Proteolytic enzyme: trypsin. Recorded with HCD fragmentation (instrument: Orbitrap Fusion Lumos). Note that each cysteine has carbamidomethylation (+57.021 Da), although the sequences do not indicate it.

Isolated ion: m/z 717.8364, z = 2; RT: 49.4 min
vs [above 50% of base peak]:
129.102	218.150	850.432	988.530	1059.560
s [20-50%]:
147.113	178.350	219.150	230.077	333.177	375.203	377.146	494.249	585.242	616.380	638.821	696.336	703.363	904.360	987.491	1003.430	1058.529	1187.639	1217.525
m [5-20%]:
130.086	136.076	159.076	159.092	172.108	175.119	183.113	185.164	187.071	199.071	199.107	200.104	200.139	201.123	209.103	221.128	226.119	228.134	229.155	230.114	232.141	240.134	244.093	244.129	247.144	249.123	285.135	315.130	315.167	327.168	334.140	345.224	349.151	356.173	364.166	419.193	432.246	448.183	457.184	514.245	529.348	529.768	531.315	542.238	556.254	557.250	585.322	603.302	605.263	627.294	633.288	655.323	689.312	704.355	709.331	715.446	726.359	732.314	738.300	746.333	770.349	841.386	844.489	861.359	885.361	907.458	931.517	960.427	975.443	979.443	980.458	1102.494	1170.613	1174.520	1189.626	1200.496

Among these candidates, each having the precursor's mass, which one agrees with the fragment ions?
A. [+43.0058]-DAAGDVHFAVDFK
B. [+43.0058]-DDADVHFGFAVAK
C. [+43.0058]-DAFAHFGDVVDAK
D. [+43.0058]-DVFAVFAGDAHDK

The answer is C. Ion matches (b and y): 4 for A, 4 for B, 22 for C and 2 for D.

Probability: 85%
Fragment annotation:
- 129.102: y1-H2O
- 130.086: y1-NH3
- 147.113: y1
- 159.076: int DA-CO
- 187.071: int DA
- 200.139: y2-H2O
- 201.123: y2-NH3
- 209.103: int AH
- 218.150: y2
- 230.077: b2
- 285.135: int HF
- 315.167: y3-H2O
- 333.177: y3
- 349.151: a3
- 356.173: int FAH
- 377.146: b3
- 419.193: int FGDV
- 432.246: y4
- 448.183: b4
- 457.184: int HFGD
- 494.249: y9++
- 529.768: y10++
- 531.315: y5
- 557.250: a5
- 585.242: b5
- 603.302: y11++
- 638.821: y12++
- 703.363: y7
- 709.331: p-NH3++
- 732.314: b6
- 850.432: y8
- 904.360: b8
- 987.491: y9
- 1003.430: b9
- 1058.529: y10
- 1102.494: b10
- 1217.525: b11